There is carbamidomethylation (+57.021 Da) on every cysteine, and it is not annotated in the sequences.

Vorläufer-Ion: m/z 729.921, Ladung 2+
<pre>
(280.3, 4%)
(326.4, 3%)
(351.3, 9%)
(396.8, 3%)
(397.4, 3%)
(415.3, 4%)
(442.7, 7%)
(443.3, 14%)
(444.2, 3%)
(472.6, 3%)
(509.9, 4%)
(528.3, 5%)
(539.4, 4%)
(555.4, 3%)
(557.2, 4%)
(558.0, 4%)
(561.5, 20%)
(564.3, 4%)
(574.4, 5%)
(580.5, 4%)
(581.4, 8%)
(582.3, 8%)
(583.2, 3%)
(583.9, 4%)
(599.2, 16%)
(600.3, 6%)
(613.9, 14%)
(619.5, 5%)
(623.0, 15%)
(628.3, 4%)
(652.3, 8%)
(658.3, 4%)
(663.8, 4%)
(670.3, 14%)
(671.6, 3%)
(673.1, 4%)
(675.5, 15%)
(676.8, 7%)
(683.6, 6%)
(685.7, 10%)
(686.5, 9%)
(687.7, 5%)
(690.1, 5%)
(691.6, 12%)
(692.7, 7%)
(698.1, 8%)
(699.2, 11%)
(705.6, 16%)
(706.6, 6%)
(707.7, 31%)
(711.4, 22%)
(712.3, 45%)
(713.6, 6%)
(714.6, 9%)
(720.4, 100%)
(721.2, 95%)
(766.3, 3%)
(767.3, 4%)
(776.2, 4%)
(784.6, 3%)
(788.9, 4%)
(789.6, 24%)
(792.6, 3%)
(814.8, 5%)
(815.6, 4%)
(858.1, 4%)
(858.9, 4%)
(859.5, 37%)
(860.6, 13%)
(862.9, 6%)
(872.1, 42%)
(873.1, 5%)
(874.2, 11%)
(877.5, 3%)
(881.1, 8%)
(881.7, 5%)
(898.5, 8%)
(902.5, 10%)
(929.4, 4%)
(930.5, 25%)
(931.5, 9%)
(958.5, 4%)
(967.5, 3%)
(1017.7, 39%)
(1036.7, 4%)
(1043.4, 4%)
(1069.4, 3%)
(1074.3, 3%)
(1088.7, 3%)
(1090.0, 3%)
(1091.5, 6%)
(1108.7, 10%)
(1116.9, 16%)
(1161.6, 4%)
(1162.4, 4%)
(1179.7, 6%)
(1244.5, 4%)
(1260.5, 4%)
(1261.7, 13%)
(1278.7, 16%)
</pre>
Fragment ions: 280.3 [y2], 351.3 [y3], 561.5 [y5], 675.5 [y6], 789.6 [y7], 902.5 [y8], 1017.7 [y9], 1116.9 [y10], 623.0 [y11++], 784.6 [b7], 898.5 [b8], 1108.7 [b10], 1179.7 [b11], 1278.7 [b12], 613.9 [y11-H2O++], 539.4 [b5-H2O], 1261.7 [b12-NH3]
Leading candidate: LTQVDLNNPIAVR[Label:13C(6)], 99%
Chemical formula: C57[13C]6H109N19O20
Share of listed intensity explained: 22%
Backbone bonds with an ion: 10 of 12
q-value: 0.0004
Taxon: Mus musculus
Measured neutral mass: 1457.827 Da
Order not shown by the fragments: L1-T2, P9-I10

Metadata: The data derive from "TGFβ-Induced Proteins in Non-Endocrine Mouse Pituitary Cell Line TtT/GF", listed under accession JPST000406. The origin of the sample is Mus musculus. Recorded for this sample: strain: TtT/GF; material: cultured cells; silac mix: vehicle (light) and SB431542 TGFβ receptor I inhibitor (heavy); fraction: fraction 21. Proteins were proteolysed with trypsin. Mass spectrometer: LTQ Orbitrap. Fragment masses are of low resolution, good to about 0.5 m/z.